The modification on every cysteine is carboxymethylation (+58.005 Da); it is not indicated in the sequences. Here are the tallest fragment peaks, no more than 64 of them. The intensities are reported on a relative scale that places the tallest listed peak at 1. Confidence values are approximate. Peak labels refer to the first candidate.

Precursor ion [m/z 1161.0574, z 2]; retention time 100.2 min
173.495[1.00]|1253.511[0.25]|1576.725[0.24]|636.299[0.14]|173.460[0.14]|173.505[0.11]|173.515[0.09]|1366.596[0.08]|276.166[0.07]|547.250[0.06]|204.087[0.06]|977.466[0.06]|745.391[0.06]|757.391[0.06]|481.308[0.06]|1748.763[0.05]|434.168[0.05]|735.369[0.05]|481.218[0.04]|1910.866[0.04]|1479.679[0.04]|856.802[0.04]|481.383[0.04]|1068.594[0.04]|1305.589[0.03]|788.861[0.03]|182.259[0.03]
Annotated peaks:
1253.511: y11
1576.725: y14
636.299: y6
1366.596: y12
276.166: y2
977.466: y9
745.391: b8
1748.763: y16
735.369: y7
1479.679: y13
1068.594: b11
788.861: y14++
Possible sequences:
  VVIGGFGDPLICDNQVSTGDTR | fairly high, 90%
Modified residues: only the fixed ones
Molecular formula: C98H157N27O36S
Monoisotopic mass: 2320.1005 Da
Precursor mass error: -0.1 ppm
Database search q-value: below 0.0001
Precursor neutral mass: 2320.100 Da

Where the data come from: Sample: Sus scrofa. Recorded for this sample: material: vocal fold; treatment: decellularized. The proteins had been digested by trypsin. Instrument for these spectra: Orbitrap Fusion.